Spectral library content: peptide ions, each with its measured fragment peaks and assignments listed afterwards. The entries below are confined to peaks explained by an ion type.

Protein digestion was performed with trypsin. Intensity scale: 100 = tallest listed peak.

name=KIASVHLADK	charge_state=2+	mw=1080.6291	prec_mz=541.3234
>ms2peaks
- 129.102(100) y1-18
- 84.081(86) imm(K-17)
- 840.456(42) y8
- 86.096(26) imm(L/I)
- 333.176(20) y3
- 147.113(19) y1
- 953.538(15) y9
- 446.260(10) y4
- 769.416(10) y7
- 130.086(9) y1-17
- 583.319(9) y5
- 101.107(9) a1
- 262.140(8) y2
- 532.805(8) prec-17^2
- 110.071(5) imm(H)
- 532.315(4) prec-18^2
- 395.201(4) int(ASVH)
- 242.185(4) b2
- 822.447(3) y8-18
Probability correct: 99%

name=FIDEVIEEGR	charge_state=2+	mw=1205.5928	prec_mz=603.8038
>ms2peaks
- 86.096(100) imm(L/I)
- 120.081(83) imm(F)
- 233.165(63) a2
- 946.447(38) y8
- 84.044(14) imm(E-18)
- 702.377(13) y6
- 261.159(11) b2
- 831.417(11) y7
- 175.119(10) y1
- 490.226(10) y4
- 232.140(9) y2
- 245.076(9) int(DE)
- 376.185(7) b3
- 158.092(7) y1-17
- 361.183(6) y3
- 344.147(6) int(DEV)
- 229.116(4) int(ID)
- 102.055(3) imm(E)
- 215.139(3) int(IE-28)
- 505.229(3) b4
- 358.159(3) int(IDE)
- 201.122(3) int(ID-28)
- 88.039(2) imm(D)
- 243.134(2) int(IE)
- 813.403(2) y7-18
- 217.081(2) int(DE-28)
Probability correct: 99%